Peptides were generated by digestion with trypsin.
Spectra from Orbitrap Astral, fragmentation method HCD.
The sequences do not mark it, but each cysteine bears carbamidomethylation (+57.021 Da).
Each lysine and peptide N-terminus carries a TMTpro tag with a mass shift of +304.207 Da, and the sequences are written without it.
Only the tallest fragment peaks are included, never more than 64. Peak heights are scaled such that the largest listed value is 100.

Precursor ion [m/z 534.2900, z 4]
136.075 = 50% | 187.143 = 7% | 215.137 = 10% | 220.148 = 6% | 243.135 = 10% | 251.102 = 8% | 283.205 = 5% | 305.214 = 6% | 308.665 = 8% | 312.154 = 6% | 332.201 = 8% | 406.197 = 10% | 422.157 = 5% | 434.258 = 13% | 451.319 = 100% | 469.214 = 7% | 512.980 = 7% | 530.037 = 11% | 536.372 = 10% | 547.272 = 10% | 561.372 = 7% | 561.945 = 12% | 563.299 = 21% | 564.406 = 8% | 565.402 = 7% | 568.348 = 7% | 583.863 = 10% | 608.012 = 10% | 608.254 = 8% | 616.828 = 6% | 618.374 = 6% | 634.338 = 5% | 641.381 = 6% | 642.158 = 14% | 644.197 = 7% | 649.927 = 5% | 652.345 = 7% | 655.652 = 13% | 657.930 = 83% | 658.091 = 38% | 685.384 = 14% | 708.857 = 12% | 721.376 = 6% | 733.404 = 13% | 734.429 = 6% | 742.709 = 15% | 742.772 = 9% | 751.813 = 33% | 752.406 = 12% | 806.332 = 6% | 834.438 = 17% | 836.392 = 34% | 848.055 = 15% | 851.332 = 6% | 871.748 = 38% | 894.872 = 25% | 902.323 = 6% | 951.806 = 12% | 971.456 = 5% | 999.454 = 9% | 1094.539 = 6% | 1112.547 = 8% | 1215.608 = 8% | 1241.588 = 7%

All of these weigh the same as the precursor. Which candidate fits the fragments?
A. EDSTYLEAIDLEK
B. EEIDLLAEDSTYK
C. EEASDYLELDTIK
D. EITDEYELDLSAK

EEASDYLELDTIK, listed as C. The number of matched b and y ions is 2 for A, 3 for B, 11 for C and 2 for D.

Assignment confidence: secure
Fragment ions:
- imm(Y), 136.08
- tag ion, 305.21
- YLE internal, 406.20
- b1, 434.26
- y1, 451.32
- prec-NH3++++, 530.04
- b2, 563.30
- y2, 564.41
- y7++, 568.35
- b3, 634.34
- b4, 721.38
- b5, 836.39
- b6, 999.45
- b7-H2O, 1094.54
- b7, 1112.55
- b8, 1241.59